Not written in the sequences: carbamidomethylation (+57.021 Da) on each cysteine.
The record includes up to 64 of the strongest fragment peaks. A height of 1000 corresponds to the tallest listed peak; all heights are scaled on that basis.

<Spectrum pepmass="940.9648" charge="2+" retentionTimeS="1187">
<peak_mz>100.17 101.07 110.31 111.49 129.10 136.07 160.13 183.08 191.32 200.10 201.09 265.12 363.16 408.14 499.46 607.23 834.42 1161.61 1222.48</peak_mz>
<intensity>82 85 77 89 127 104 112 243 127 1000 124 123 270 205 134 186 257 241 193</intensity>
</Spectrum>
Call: AQYEDIAQKSKAEAESL (fairly high, 90%)
Chemical formula: C80H129N21O31
Share of listed intensity explained: 72%
Taxon: Homo sapiens
Neutral mass: 1879.915 Da
Peptide ends: one end was not made by the enzyme
Fragment matches:
imm. Q	101.07
imm. Y	136.07
b2-NH3	183.08
b2	200.10
AE internal	201.09
b3	363.16
YED internal	408.14
b5	607.23
y8	834.42
y11	1161.61

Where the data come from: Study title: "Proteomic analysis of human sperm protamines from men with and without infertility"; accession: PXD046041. The sample analysed here came from Homo sapiens. The proteins were cleaved with chymotrypsin. Measured on Orbitrap Fusion Lumos.